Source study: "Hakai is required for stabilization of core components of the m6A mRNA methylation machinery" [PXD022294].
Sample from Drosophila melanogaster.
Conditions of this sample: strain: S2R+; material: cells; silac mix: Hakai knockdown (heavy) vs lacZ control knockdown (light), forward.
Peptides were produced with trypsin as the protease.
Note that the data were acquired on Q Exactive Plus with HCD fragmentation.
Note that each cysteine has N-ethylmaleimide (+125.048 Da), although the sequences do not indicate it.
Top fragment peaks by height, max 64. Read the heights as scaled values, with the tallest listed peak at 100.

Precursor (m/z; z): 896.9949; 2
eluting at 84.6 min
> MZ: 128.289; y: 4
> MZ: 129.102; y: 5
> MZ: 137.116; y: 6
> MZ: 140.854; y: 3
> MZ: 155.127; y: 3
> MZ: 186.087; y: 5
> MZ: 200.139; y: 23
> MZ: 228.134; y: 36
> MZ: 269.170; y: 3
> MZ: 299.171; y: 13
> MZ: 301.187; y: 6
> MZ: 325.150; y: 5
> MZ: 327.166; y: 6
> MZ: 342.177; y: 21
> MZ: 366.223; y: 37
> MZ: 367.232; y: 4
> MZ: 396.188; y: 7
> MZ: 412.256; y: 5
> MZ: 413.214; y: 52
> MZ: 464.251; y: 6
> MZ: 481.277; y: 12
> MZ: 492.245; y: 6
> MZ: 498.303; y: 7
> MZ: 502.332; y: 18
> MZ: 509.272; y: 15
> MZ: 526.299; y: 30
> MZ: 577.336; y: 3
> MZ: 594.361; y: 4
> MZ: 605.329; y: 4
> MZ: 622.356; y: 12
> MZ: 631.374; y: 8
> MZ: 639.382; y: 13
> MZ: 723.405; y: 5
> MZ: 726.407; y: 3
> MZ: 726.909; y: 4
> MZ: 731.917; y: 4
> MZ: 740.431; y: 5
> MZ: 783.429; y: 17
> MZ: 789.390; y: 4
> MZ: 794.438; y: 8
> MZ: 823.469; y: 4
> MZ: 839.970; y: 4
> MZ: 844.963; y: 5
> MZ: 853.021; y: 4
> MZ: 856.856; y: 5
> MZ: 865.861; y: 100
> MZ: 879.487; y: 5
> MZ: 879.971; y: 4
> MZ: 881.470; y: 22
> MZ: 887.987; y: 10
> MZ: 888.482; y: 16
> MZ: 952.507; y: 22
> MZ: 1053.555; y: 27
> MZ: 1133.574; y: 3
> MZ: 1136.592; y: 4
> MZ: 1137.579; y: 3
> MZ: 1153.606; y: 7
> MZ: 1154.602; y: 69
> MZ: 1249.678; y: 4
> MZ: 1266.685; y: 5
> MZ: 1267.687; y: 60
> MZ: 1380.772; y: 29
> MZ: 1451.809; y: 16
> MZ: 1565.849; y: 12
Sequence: NLNALLTTASYEK(+8)PNK(+8) - 99%
Formula: C66[13C]12H129N17[15N]4O26; Theoretical neutral mass: 1791.9702 Da; Bonds covered: 15 of 15; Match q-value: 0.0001; Protein's organism: Drosophila melanogaster; Precursor neutral mass: 1791.975 Da
What each peak is: 137.12 is y1-H2O; 155.13 is y1; 186.09 is internal-NA; 200.14 is a2; 228.13 is b2; 269.17 is y2; 299.17 is internal-LNA; 325.15 is b3-NH3; 342.18 is b3; 366.22 is y3; 396.19 is b4-NH3; 412.26 is internal-LNAL; 413.21 is b4; 498.30 is a5; 502.33 is y4; 509.27 is b5-NH3; 526.30 is b5; 622.36 is b6-NH3; 631.37 is y5; 639.38 is b6; 723.41 is b7-NH3; 726.41 is y13++; 726.91 is y13++ 13C; 740.43 is b7; 783.43 is y14++; 794.44 is y6; 823.47 is b8-H2O; 839.97 is y15++; 881.47 is y7; 887.99 is precursor-H2O++; 888.48 is precursor-NH3++; 952.51 is y8; 1053.56 is y9; 1136.59 is y10-H2O; 1137.58 is y10-NH3; 1154.60 is y10; 1249.68 is y11-H2O; 1267.69 is y11; 1380.77 is y12; 1451.81 is y13; 1565.85 is y14